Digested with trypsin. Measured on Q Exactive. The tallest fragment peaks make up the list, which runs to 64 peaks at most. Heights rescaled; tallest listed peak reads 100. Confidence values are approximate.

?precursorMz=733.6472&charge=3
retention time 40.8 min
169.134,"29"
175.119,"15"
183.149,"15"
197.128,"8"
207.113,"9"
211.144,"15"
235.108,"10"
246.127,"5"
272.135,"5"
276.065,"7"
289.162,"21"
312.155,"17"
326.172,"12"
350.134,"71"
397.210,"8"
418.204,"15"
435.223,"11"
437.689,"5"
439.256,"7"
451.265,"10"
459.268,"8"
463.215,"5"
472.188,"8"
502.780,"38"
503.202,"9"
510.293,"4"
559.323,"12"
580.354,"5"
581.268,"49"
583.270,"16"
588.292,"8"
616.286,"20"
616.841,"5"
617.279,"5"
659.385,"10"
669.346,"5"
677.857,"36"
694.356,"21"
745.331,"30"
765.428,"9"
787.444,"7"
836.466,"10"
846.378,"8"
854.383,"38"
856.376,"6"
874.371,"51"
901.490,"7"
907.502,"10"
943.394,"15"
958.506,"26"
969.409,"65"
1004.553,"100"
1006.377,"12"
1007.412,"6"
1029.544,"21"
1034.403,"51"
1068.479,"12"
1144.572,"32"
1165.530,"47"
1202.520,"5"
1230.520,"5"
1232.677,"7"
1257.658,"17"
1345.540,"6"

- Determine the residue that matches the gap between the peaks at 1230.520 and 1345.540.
  gap=115.020; residue=aspartate (D); residue mass=115.027

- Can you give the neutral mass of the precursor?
  The expression (m/z − 1.00728) × 3 evaluates to 2197.920 Da.

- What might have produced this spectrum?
  DRAC[Carbamidomethyl]IEEC[Carbamidomethyl]PVDC[Carbamidomethyl]IYEGGR
Assignment confidence: very high
Could also be: none in contention

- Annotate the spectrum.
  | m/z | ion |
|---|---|
| 175.12 | y1 |
| 289.16 | y3 |
| 418.20 | y4 |
| 581.27 | y5 |
| 694.36 | y6 |
| 854.38 | y7 |
| 969.41 | y8 |
| 1068.48 | y9 |
| 1165.53 | y10 |
| 583.27 | y10^2+ |
| 272.14 | b2 |
| 503.20 | b4 |
| 616.29 | b5 |
| 745.33 | b6 |
| 874.37 | b7 |
| 437.69 | b7^2+ |
| 1034.40 | b8 |
| 1230.52 | b10 |
| 1345.54 | b11 |
| 588.29 | a5 |
| 846.38 | a7 |
| 169.13 | int PV-CO |
| 197.13 | int PV |
| 276.07 | int DC[Carbamidomethyl] |
| 312.16 | int PVD |
| 350.13 | int YEG |
| 463.22 | int IYEG |
| 472.19 | int C[Carbamidomethyl]PVD |
Apparently also in the isolation window: LPLDAGNQSLGAGVR (2+, m/z 734.40): b2 211.14, b4 439.26, y5 459.27, b5 510.29, y7 659.39, y8 787.44, y9 901.49, y10 958.51, y11 1029.54, y12 1144.57, y13 1257.66